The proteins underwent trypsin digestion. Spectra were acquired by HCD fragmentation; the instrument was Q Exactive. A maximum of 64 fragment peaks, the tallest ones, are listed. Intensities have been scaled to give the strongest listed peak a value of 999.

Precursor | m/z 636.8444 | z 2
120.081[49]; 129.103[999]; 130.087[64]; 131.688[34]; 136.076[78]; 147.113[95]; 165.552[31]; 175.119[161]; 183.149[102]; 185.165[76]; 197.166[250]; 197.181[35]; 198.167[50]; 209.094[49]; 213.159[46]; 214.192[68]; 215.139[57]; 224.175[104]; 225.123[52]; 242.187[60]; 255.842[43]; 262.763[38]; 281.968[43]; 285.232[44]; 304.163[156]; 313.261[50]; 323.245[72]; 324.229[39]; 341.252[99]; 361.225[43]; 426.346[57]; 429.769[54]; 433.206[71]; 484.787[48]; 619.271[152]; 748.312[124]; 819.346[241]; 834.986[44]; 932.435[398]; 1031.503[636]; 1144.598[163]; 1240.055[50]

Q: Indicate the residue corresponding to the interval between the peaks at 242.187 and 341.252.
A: The separation is 99.065, consistent with valine (V) at residue mass 99.068.

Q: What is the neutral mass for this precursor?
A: Multiplying (m/z − 1.00728) by 2 gives a neutral mass of 1271.674 Da.

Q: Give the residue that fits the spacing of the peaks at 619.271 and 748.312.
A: A difference of 129.041 is observed; it matches glutamate (E), residue mass 129.043.

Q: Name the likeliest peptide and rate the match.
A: KIVLAEGEEER 99%

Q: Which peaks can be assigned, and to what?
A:
y1: 175.119
IV-CO internal: 185.165
IV internal: 213.159
a2: 214.192
b2-H2O: 224.175
b2: 242.187
y2: 304.163
a3: 313.261
b3-H2O: 323.245
b3-NH3: 324.229
b3: 341.252
y3: 433.206
y5: 619.271
y6: 748.312
y7: 819.346
y8: 932.435
y9: 1031.503
y10: 1144.598

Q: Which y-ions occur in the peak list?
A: y1, y2, y3, y5, y6, y7, y8, y9 and y10.

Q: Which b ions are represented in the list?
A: b2 and b3.

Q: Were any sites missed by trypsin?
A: Yes, 1: after K1.

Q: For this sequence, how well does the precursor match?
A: Error +1.7 ppm vs. calculated m/z 636.8433.